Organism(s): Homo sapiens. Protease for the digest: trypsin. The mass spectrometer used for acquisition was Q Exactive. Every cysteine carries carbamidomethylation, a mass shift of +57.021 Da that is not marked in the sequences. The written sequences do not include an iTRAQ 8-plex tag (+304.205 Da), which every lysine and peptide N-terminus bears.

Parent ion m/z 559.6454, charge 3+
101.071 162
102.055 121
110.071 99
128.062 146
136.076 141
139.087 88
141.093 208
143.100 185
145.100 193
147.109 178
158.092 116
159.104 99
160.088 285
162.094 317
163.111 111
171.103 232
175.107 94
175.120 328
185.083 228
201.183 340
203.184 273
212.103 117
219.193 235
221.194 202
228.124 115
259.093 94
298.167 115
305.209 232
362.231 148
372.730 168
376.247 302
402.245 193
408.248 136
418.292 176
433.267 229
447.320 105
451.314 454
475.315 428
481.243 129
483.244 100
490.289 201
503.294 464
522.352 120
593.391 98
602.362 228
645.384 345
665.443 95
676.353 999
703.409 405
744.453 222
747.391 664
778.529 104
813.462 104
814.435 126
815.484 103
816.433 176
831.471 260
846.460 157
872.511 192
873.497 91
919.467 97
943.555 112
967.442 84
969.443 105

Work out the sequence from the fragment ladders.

Since the precursor at m/z 559.6454 has charge 3+, its neutral mass is 1675.914 Da.

y series, read from the C-terminus, starting from water plus a proton (19.018):
y1 175.120: +156.102 = R
y 402.245: +227.125 = a gap that may be A + R, or L/I + N, or Q + V (this step gives no order)
y 503.294: +101.049 = T
y 602.362: +99.068 = V
y 703.409: +101.047 = T
y 831.471: +128.062 = Q
From the final y ion to the whole peptide (MH+): 845.45 = residues not identified by this step

Series: b; read from: N-terminus; start: a proton (1.007):
b1 376.247: +375.240 = A with the terminal +304.21
b2 433.267: +57.020 = G
b3 490.289: +57.022 = G
b 676.353: +186.064 = a gap that may be W, or A + D, or E + G (this step gives no order)
b 747.391: +71.038 = A
b 846.460: +99.069 = V

Reading, N- to C-terminus: AGG<186.064>AVQTVT<227.125>R (unresolved stretches are given as masses).

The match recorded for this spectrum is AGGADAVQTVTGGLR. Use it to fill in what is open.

186.064 Da is AD, whose residues add up to 186.064.
227.125 Da is GGL, whose residues add up to 227.127.
Its calculated mass is 1675.916 Da, and the precursor gives 1675.914.

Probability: 0.99
Labelled peaks: 101.07 imm(Q), 158.09 y1-NH3, 175.12 y1, 376.25 b1, 402.25 y4, 433.27 b2, 490.29 b3, 503.29 y5, 602.36 y6, 676.35 b5, 703.41 y7, 747.39 b6, 813.46 y8-H2O, 814.44 y8-NH3, 831.47 y8, 846.46 b7